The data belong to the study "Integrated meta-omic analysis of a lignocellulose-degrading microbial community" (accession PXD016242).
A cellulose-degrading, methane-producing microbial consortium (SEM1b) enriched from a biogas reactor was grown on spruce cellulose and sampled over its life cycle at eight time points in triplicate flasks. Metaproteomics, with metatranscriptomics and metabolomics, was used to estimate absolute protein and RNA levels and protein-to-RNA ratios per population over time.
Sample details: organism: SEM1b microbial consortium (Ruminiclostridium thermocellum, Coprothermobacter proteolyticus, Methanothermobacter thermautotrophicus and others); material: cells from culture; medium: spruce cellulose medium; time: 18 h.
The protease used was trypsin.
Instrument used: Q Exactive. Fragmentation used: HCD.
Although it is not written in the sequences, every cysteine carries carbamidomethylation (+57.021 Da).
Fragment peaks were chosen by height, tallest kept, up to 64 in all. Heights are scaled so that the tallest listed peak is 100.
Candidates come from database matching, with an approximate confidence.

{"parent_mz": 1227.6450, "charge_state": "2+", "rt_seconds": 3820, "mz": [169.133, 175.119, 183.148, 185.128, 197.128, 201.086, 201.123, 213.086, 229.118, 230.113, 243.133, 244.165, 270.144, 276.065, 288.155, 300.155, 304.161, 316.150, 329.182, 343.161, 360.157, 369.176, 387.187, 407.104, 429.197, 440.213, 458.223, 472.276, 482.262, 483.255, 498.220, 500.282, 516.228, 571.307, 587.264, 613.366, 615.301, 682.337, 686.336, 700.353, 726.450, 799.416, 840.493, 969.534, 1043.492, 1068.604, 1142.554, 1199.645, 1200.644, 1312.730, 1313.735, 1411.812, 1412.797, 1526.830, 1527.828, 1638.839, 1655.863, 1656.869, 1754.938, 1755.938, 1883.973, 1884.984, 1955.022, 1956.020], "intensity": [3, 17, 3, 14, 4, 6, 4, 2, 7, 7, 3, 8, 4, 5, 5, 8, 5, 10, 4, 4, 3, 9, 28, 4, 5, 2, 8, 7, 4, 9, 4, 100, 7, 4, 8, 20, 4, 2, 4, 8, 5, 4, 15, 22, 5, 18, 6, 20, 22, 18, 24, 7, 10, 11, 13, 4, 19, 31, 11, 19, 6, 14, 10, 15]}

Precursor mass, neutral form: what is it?
Applying (m/z − 1.00728) × 2 yields 2453.275 Da.

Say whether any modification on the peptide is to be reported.
No, none.

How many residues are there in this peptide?
22 residues long.

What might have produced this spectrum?
AISDIAEVEDVLMVENIIPVER, 0.98

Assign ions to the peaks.
500.282 [y4] | 1656.869 [y14 13C] | 387.187 [b4] | 1313.735 [y11 13C] | 969.534 [y8] | 1200.644 [y10 13C] | 1199.645 [y10] | 613.366 [y5] | 1655.863 [y14] | 1755.938 [y15 13C] | 1312.730 [y11] | 1068.604 [y9] | 175.119 [y1] | 840.493 [y7] | 185.128 [b2] | 1884.984 [y16 13C] | 1527.828 [y13 13C] | 1526.830 [y13] | 1754.938 [y15] | 316.150 [int. ISD] | 483.255 [y4-NH3] | 369.176 [b4-H2O] | 244.165 [a3] | 700.353 [b7] | 300.155 [int. DIA] | 229.118 [int. DI] | 201.086 [int. AE] | 1883.973 [y16] | 1142.554 [b11] | 1043.492 [b10] | 726.450 [y6] | 304.161 [y2] | 429.197 [int. DIAE] | 482.262 [b5-H2O] | 799.416 [b8] | 571.307 [b6] | 1638.839 [y14-NH3] | 197.128 [int. PV] | 201.123 [int. IS] | 343.161 [int. VEN] | 360.157 [int. MVE] | 169.133 [int. PV-CO] | 682.337 [b7-H2O]

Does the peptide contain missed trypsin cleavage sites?
Missed sites: 0.